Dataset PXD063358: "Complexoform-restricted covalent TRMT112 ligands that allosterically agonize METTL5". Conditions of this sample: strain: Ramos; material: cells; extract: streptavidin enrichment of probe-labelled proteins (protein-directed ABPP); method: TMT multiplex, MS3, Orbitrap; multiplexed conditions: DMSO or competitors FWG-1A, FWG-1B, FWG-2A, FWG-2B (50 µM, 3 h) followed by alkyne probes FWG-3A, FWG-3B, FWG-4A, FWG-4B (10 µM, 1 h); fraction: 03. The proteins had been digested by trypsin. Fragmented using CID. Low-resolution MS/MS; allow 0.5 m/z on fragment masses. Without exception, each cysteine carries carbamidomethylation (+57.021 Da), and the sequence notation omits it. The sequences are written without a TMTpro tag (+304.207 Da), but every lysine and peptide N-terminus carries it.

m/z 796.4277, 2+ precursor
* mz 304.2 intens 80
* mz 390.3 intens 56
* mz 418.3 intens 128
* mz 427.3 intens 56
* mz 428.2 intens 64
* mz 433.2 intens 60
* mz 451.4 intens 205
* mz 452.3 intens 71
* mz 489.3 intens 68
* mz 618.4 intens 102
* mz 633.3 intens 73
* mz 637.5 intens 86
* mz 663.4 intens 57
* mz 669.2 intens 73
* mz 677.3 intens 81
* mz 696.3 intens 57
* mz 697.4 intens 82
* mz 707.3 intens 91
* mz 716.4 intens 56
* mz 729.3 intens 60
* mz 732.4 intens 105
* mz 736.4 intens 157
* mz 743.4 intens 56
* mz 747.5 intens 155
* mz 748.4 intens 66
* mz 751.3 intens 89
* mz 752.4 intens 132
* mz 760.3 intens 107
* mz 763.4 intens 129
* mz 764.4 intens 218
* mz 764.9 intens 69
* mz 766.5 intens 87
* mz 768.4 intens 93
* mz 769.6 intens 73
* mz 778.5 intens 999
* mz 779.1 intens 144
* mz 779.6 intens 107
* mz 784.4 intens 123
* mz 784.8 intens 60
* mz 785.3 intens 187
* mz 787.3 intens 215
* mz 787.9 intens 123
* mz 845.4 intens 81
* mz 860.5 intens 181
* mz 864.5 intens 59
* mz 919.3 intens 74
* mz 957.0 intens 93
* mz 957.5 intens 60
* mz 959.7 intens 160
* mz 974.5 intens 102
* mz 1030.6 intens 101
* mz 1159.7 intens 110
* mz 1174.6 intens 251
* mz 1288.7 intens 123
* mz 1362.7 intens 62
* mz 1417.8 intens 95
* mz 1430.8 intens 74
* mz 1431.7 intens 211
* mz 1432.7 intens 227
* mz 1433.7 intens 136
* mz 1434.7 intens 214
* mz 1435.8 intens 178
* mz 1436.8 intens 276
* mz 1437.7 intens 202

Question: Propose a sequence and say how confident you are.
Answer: LAEELVAEEER (high)

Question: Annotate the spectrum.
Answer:
304.2 y2
390.3 a1
418.3 b1
433.2 y3
489.3 b2
618.4 b3
633.3 y5
732.4 y6
747.5 b4
748.4 b4 M+1
787.3 precursor-H2O^2
845.4 y7
860.5 b5
957.5 y8-NH3
959.7 b6
974.5 y8
1030.6 b7
1159.7 b8
1174.6 y10
1288.7 b9
1417.8 b10

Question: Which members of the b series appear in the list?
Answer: b1, b2, b3, b4, b5, b6, b7, b8, b9 and b10.

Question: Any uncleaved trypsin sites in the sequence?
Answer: No.

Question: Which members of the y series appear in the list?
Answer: y2, y3, y5, y6, y7, y8 and y10.

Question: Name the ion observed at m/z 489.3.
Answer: The annotation at m/z 489.3 is b2, which stands for the first 2 residues (LA), charge 1+.